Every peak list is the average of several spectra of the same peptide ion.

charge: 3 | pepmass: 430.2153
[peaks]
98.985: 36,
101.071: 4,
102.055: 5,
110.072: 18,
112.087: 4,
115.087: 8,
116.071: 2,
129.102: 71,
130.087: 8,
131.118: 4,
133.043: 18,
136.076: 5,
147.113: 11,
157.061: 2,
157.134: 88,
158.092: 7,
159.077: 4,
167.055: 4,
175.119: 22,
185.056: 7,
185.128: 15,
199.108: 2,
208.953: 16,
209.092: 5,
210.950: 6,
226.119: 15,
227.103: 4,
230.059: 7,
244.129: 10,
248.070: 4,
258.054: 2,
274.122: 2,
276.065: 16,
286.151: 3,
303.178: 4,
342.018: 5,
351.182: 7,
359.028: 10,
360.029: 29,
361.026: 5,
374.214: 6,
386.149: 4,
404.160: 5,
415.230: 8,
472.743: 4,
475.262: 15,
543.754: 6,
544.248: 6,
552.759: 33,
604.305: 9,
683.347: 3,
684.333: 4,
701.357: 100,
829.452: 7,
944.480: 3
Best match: ALC[+57.0215]DKPETAQR (confident)
Modified residues: carbamidomethylation on C3
Calculated mass: 1287.6241 Da
Share of listed intensity explained: 61%
Organism: Escherichia coli
Stretches of unproven order: A1-L2
Matched peaks: y1 +R at 175.119, y2 +Q at 303.178, y3 +A at 374.214, y4 +T at 475.262, y5 +E at 604.305, y6 +P at 701.357, y6(2+) at 351.182, y7 +K at 829.452, y7(2+) at 415.230, y8 +D at 944.480, y8(2+) at 472.743, y9(2+) +C[+57.0215] at 552.759, b2 +AL at 185.128, y1-NH3 at 158.092, y2-NH3 at 286.151, y6-H2O at 683.347, y6-NH3 at 684.333, y9-H2O(2+) at 543.754, y9-NH3(2+) at 544.248, a2 at 157.134, internal-PE-CO at 199.108, internal-PE-H2O at 209.092, internal-PE at 227.103, internal-DK at 244.129, internal-C[+57.0215]D-CO at 248.070, internal-LC[+57.0215] at 274.122, internal-C[+57.0215]D at 276.065, internal-C[+57.0215]DK at 404.160, imm. Q at 101.071, imm. E at 102.055, imm. R-NH3 at 112.087, imm. C(cam) at 133.043

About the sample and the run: This sample is of Escherichia coli origin. Fragmentation was done with HCD.